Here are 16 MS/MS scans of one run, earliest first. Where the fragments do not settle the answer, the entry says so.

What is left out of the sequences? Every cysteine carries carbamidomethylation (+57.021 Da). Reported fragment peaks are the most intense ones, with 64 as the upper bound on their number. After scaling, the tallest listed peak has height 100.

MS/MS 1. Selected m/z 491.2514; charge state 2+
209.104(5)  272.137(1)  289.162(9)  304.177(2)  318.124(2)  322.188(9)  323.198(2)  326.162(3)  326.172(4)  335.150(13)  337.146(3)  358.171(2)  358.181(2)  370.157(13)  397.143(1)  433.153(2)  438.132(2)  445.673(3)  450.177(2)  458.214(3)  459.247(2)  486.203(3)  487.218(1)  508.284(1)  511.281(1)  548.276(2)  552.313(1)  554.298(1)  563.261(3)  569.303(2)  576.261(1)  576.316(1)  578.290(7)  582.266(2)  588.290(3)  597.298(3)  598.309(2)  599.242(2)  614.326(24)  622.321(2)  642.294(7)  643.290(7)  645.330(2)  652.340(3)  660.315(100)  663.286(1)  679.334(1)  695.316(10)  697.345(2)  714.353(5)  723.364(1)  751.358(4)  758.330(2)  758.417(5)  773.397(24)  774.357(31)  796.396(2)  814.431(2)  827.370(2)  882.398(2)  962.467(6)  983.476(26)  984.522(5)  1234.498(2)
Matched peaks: 209.104 b_2; 304.177 b_3-H2O; 318.124 y_2-NH3; 322.188 b_3; 326.172 int PID; 335.150 y_2; 433.153 y_3-NH3; 450.177 y_3; 486.203 int PIDC; 563.261 y_4; 643.290 y_5-NH3; 660.315 y_5; 773.397 y_6
Candidates:
* AHLPIDCR [probable]
Monoisotopic mass: 980.4862 Da; Intensity explained: 44%; Backbone bonds with an ion: 5 of 7; Order not fixed by the main ion series: A1-H2, C7-R8
Likely also present: TMYEHFR, 2+, precursor 492.23. Ions: 459.247 y_3; 588.290 y_4; 751.358 y_5; 882.398 y_6

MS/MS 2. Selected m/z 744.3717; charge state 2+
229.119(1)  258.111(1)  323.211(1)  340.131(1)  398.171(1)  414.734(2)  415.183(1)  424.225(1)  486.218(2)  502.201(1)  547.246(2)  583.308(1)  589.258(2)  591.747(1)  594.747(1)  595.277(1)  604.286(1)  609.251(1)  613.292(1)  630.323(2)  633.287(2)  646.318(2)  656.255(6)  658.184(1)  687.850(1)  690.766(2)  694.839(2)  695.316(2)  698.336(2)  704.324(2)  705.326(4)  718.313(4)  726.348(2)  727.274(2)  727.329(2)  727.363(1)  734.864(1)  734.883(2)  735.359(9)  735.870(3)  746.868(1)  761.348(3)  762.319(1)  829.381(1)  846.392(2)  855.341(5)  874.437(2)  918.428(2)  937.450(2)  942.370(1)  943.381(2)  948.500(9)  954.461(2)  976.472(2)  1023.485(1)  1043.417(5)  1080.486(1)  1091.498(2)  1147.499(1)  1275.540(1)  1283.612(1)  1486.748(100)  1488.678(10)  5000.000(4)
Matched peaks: 229.119 b_2; 486.218 b_4; 547.246 y_4; 630.323 y_10++; 646.318 y_5; 694.839 y_11++; 735.359 precursor-H2O++; 735.870 precursor-NH3++; 761.348 y_6; 874.437 y_7
Candidates:
* VEQEKIDVENER [probable]
Monoisotopic mass: 1486.7264 Da; Intensity explained: 12%; Backbone bonds with an ion: 7 of 11; Order not fixed by the main ion series: Q3-E4, E9-R12

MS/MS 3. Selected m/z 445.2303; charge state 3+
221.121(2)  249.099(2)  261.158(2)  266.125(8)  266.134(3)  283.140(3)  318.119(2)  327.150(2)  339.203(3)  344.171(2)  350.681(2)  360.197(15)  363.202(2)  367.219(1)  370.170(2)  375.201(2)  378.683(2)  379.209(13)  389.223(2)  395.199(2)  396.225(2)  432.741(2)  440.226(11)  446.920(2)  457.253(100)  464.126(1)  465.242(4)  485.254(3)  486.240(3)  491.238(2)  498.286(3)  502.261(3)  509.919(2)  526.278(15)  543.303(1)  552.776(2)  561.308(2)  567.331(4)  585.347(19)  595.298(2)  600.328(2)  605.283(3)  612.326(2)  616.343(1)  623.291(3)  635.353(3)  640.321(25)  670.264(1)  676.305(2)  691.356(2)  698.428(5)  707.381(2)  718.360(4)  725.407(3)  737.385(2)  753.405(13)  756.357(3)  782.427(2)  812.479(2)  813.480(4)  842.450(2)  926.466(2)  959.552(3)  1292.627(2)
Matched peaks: 370.170 b_7-NH3++; 378.683 b_7++; 465.242 y_4; 561.308 y_5-NH3; 635.353 y_6; 756.357 b_7; 782.427 y_7; 926.466 b_9
Candidates:
* RNHSGFGIGNFK [favoured]

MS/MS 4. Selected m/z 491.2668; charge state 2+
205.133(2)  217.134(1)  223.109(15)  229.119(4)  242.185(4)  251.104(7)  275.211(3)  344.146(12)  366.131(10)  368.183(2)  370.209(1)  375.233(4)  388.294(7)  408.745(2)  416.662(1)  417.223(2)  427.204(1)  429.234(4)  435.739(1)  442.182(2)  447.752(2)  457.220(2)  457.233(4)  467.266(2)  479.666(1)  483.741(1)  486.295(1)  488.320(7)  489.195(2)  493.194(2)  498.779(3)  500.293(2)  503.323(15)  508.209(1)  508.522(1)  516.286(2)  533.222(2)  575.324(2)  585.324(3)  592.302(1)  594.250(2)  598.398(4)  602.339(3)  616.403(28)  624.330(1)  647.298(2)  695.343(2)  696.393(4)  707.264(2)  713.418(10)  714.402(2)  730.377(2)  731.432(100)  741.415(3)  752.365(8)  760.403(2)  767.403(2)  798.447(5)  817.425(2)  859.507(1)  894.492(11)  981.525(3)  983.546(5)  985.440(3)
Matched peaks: 223.109 a_2; 229.119 int DI; 242.185 int LK; 251.104 b_2; 275.211 y_2; 344.146 int DID; 366.131 b_3; 388.294 y_3; 447.752 y_7++; 457.233 int DIDL; 486.295 y_4-NH3; 503.323 y_4; 594.250 b_5; 598.398 y_5-H2O; 616.403 y_5; 713.418 y_6-H2O; 714.402 y_6-NH3; 731.432 y_6; 817.425 b_7-H2O; 894.492 y_7; 981.525 precursor
Candidates:
* SYDIDLKK [probable]
Monoisotopic mass: 980.5179 Da; Intensity explained: 70%; Backbone bonds with an ion: 6 of 7; Order not fixed by the main ion series: none

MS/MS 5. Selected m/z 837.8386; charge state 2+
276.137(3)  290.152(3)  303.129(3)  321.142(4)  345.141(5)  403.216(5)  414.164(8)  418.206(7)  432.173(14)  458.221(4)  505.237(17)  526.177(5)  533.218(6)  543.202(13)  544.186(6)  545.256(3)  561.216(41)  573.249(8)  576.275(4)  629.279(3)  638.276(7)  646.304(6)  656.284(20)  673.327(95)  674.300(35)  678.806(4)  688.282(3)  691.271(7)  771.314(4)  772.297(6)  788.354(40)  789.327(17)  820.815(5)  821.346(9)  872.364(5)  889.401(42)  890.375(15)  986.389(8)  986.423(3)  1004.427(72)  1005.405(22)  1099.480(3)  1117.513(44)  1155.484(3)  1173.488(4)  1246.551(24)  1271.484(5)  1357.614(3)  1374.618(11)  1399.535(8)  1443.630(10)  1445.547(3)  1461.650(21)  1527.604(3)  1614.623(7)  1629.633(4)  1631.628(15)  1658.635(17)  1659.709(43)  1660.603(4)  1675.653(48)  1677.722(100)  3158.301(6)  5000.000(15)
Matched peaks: 276.137 b_2; 403.216 y_3; 691.271 y_12-H2O++; 1271.484 y_11; 1399.535 y_12; 1527.604 y_13
Candidates:
* FQQSDSSSCNMPMR [outside chance]

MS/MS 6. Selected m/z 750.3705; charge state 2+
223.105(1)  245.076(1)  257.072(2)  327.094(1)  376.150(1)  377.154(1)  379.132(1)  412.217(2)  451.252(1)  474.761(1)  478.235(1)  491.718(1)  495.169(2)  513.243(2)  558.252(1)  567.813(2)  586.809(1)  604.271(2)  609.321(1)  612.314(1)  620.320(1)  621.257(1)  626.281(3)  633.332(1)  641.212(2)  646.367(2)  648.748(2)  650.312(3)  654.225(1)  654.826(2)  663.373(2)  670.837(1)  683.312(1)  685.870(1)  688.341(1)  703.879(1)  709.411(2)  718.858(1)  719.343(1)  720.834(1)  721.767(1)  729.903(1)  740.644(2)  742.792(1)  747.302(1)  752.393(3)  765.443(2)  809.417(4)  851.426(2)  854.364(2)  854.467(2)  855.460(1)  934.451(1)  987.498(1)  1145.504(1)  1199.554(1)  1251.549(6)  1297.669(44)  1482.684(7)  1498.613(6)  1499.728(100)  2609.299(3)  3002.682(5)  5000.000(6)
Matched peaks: 491.718 b_9++; 513.243 b_5; 646.367 y_5; 854.364 b_8; 987.498 y_8; 1297.669 y_11; 1499.728 precursor
Candidates:
* SDPGRPEDQVLMR [outside chance]

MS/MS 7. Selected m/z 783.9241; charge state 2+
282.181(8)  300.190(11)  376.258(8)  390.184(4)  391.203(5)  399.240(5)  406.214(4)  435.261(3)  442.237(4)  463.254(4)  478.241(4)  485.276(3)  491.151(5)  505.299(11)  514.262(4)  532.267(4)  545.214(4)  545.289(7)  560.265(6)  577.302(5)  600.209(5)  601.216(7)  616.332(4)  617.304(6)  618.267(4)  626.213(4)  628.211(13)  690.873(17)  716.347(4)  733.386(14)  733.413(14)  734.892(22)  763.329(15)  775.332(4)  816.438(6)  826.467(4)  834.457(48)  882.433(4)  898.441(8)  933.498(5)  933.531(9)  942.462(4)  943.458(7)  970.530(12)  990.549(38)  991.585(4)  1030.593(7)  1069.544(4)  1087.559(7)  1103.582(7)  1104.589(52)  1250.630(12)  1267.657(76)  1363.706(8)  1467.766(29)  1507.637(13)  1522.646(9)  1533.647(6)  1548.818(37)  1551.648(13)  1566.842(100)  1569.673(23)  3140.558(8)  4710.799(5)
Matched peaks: 282.181 b_3-H2O; 300.190 b_3; 435.261 a_4; 463.254 b_4; 478.241 y_4; 560.265 b_5-NH3; 577.302 b_5; 617.304 b_6-NH3; 690.873 y_12++; 933.531 y_8; 990.549 y_9; 1087.559 y_10-NH3; 1104.589 y_10; 1250.630 y_11-NH3; 1267.657 y_11; 1363.706 y_12-NH3; 1467.766 y_13; 1566.842 precursor
Candidates:
* VSLYNGITLQETTK [secure]
Monoisotopic mass: 1565.8301 Da; Intensity explained: 49%; Backbone bonds with an ion: 7 of 13; Order not fixed by the main ion series: I7-Q10, E11-K14

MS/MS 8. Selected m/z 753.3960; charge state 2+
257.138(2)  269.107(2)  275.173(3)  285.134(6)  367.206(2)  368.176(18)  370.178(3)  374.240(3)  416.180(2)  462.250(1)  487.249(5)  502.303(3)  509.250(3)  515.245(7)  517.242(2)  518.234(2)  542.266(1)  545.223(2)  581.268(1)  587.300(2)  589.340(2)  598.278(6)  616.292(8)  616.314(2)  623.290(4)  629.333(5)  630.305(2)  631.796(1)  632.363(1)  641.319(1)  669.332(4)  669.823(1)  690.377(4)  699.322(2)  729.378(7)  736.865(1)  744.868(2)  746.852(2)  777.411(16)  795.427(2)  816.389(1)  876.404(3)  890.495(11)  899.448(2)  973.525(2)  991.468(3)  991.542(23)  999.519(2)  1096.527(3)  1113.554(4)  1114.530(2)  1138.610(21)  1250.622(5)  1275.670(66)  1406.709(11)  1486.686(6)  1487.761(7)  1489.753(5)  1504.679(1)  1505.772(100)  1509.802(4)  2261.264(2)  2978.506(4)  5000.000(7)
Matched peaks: 275.173 y_3; 374.240 y_4; 502.303 y_5; 589.340 y_6; 598.278 b_5-H2O; 616.292 b_5; 616.314 b_11++; 690.377 y_7; 729.378 b_6; 777.411 y_8; 890.495 y_9; 899.448 b_8-H2O; 1114.530 b_10-H2O
Candidates:
* AM[+15.9949]HFILSTSQVGAK [secure]
Monoisotopic mass: 1504.7708 Da; Intensity explained: 15%; Backbone bonds with an ion: 7 of 13; Order not fixed by the main ion series: A1-I5, G12-K14

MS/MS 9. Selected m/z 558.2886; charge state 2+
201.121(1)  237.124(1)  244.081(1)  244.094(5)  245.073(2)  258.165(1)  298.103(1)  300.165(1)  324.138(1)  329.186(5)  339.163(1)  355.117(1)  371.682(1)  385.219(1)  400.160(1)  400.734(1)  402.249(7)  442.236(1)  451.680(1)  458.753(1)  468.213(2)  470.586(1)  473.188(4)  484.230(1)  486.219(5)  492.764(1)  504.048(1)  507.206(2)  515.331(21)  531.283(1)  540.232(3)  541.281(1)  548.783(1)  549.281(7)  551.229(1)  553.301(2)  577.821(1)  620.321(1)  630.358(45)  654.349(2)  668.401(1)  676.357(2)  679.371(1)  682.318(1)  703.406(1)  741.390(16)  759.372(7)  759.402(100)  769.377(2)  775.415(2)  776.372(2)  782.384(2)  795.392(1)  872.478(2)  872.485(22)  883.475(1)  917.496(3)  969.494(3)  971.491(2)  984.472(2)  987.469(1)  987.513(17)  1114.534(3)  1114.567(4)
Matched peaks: 244.094 b_3; 339.163 b_4-H2O; 385.219 y_3-NH3; 402.249 y_3; 468.213 b_5-H2O; 473.188 int DIED; 486.219 b_5; 515.331 y_4; 549.281 precursor-H2O++; 630.358 y_5; 741.390 y_6-H2O; 759.402 y_6; 872.485 y_7; 969.494 y_8-H2O; 987.513 y_8
Candidates:
* GADIEDLQVR [probable]
Monoisotopic mass: 1114.5619 Da; Intensity explained: 75%; Backbone bonds with an ion: 6 of 9; Order not fixed by the main ion series: G1-A2, Q8-R10

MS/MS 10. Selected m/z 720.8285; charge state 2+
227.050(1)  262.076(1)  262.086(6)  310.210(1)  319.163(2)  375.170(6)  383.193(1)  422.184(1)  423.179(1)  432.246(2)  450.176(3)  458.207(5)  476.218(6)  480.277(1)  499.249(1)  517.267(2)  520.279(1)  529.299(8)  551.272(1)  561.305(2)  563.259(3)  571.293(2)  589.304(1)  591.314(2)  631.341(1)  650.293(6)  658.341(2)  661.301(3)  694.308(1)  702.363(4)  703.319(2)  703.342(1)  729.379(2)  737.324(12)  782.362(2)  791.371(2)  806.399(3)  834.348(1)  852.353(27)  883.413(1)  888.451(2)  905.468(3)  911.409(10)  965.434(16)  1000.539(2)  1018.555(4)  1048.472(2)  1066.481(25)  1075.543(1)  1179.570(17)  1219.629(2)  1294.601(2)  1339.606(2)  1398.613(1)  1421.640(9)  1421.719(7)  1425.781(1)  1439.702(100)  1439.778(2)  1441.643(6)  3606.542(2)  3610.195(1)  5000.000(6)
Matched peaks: 262.086 b_2; 375.170 b_3; 458.207 b_4-H2O; 476.218 b_4; 661.301 y_11-H2O++; 965.434 y_8; 1048.472 y_9-H2O; 1066.481 y_9; 1179.570 y_10; 1339.606 y_11
Candidates:
* TCITENIMDSTR [probable]
Monoisotopic mass: 1439.6385 Da; Intensity explained: 25%; Backbone bonds with an ion: 4 of 11; Order not fixed by the main ion series: E5-R12
Likely also present: FREFMAEPIGDK, 2+, precursor 720.36. Ions: 319.163 y_3; 432.246 y_4; 529.299 y_5; 658.341 y_6; 729.379 y_7; 782.362 b_6; 911.409 b_7

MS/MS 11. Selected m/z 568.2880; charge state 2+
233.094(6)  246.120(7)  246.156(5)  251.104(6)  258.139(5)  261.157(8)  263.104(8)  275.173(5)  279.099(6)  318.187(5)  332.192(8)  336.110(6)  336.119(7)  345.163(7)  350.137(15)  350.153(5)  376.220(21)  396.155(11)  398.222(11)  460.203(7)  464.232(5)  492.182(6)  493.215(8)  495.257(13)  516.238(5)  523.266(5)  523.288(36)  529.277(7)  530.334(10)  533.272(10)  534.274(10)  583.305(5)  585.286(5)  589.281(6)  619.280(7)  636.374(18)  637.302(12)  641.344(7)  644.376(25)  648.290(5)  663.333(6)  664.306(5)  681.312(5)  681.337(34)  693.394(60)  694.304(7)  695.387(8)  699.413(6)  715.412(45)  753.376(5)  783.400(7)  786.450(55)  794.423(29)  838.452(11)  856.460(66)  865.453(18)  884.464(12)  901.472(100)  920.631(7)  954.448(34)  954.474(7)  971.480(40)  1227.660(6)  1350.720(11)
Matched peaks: 350.137 b_3; 530.334 y_4; 644.376 y_5; 715.412 y_6; 786.450 y_7; 901.472 y_8
Candidates:
* SFDAANELIR [probable]
Monoisotopic mass: 1134.5669 Da; Intensity explained: 26%; Backbone bonds with an ion: 5 of 9; Order not fixed by the main ion series: S1-F2, E7-R10
Likely also present: YDYGIFTQK, 2+, precursor 567.78. Ions: 275.173 y_2; 279.099 b_2; 376.220 y_3; 523.288 y_4; 636.374 y_5; 693.394 y_6; 856.460 y_7

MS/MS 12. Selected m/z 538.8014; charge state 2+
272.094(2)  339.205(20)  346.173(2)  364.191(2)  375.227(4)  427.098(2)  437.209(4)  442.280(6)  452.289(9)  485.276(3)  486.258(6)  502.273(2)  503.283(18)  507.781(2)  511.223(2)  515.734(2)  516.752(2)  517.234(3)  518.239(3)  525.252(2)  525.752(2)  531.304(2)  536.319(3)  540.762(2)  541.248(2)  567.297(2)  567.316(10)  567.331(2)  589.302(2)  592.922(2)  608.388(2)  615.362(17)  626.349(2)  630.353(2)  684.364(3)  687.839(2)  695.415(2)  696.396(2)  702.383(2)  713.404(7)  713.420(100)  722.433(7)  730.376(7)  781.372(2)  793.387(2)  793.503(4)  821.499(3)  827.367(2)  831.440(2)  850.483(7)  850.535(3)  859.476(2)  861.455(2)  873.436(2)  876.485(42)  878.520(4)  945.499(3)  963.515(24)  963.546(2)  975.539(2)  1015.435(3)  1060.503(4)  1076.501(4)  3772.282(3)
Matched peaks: 339.205 int PLQ; 346.173 b_3-H2O; 364.191 b_3; 375.227 y_3; 452.289 int PLQI; 485.276 y_4-H2O; 486.258 y_4-NH3; 503.283 y_4; 567.316 int PLQID; 695.415 y_6-H2O; 696.396 y_6-NH3; 702.383 b_6; 713.420 y_6; 876.485 y_7; 945.499 y_8-H2O; 963.515 y_8
Candidates:
* LSYPLQIDK [probable]
Monoisotopic mass: 1075.5914 Da; Intensity explained: 63%; Backbone bonds with an ion: 5 of 8; Order not fixed by the main ion series: P4-L5, I7-K9

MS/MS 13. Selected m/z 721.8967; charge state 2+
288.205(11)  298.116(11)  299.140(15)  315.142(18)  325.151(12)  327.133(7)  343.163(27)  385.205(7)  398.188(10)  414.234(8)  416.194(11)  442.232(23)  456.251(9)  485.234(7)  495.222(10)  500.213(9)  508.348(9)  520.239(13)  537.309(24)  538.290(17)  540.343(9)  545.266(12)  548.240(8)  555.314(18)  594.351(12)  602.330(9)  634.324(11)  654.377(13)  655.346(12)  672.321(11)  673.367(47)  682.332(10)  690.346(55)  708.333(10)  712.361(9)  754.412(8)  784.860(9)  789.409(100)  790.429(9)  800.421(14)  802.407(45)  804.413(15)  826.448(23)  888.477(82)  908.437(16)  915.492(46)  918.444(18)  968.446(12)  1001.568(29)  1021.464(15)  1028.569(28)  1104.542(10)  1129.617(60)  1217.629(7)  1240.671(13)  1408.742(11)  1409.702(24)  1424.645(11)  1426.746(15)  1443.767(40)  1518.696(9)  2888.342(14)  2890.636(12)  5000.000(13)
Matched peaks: 325.151 b_3-H2O; 343.163 b_3; 414.234 a_4; 442.232 b_4; 520.239 y_5; 537.309 b_5-H2O; 538.290 b_5-NH3; 555.314 b_5; 690.346 y_7; 789.409 y_8; 888.477 y_9; 1001.568 y_10
Candidates:
* EVNVLVVGLDNSGK [probable]
Monoisotopic mass: 1441.7777 Da; Intensity explained: 34%; Backbone bonds with an ion: 6 of 13; Order not fixed by the main ion series: E1-N3, G8-L9, D10-K14
Likely also present: WQTLIEAQADIR, 2+, precursor 722.39. Ions: 288.205 y_2; 416.194 b_3; 602.330 y_5; 673.367 y_6; 802.407 y_7; 915.492 y_8

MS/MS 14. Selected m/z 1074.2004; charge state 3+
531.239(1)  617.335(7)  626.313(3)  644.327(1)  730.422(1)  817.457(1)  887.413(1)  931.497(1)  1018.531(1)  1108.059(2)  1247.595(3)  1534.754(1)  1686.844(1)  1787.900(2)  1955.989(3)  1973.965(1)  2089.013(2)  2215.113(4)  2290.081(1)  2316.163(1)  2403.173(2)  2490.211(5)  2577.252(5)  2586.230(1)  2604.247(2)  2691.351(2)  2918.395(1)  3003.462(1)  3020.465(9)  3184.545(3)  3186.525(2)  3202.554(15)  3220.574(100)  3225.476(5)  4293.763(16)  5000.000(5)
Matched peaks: 730.422 y_5; 1247.595 b_11; 1686.844 y_12; 1787.900 y_13; 1955.989 y_15-H2O; 1973.965 y_15; 2586.230 y_20-H2O; 2604.247 y_20
Candidates:
* SQNSSLQNIFQDATIRHCFENQWRLK [uncertain]

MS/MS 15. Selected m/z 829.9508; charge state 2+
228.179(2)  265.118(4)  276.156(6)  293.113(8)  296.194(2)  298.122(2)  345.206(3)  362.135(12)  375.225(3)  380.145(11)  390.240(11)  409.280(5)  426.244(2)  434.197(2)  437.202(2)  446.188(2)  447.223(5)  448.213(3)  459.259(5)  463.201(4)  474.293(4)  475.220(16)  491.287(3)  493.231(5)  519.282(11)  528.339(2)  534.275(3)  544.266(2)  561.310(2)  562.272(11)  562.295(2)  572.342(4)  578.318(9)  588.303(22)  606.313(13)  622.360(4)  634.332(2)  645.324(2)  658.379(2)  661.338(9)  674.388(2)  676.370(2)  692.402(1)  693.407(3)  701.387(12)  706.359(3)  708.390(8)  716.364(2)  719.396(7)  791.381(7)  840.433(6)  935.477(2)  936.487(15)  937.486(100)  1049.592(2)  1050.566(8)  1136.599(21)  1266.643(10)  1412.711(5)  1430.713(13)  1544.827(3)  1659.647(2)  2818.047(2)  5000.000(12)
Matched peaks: 276.156 y_2; 362.135 int YES-H2O; 375.225 y_3; 380.145 int YES; 390.240 b_3; 491.287 a_4; 493.231 int LYES; 519.282 b_4; 562.295 y_10-NH3++; 578.318 a_5; 588.303 b_5-H2O; 606.313 b_5; 701.387 b_6-H2O; 719.396 b_6; 1266.643 b_11-H2O
Candidates:
* LLYESIAMSYIVEK [favoured]

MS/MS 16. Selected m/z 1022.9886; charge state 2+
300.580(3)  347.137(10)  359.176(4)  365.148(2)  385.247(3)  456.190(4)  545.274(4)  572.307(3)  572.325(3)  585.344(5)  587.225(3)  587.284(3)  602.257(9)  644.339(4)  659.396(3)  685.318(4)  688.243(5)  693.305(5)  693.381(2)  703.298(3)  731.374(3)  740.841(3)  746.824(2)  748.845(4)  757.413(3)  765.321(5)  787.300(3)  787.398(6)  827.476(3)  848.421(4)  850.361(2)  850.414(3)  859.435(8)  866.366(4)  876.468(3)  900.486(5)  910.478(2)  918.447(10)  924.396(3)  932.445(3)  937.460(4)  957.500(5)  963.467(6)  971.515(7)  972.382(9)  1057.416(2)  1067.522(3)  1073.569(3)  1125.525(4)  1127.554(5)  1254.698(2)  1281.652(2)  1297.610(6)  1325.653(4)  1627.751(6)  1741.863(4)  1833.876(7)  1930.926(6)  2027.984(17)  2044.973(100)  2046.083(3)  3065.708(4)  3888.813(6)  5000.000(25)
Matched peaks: 359.176 b_3; 456.190 b_5-NH3; 602.257 b_6; 765.321 b_7; 848.421 y_7; 866.366 b_8; 1833.876 y_16; 1930.926 y_17; 2044.973 precursor
Candidates:
* NPFGGEYTLFAGLEECLK [probable]
Monoisotopic mass: 2043.9612 Da; Intensity explained: 36%; Backbone bonds with an ion: 7 of 17; Order not fixed by the main ion series: G4-E6, L9-A11, G12-K18

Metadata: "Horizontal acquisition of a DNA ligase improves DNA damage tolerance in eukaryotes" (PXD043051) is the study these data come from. Species of origin: Adineta vaga. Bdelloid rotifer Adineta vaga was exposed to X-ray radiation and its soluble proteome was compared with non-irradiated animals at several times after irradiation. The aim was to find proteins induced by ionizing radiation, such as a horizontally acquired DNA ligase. Conditions of this sample: material: whole animal soluble protein extract. The proteins had been digested by trypsin. The data come from timsTOF Pro.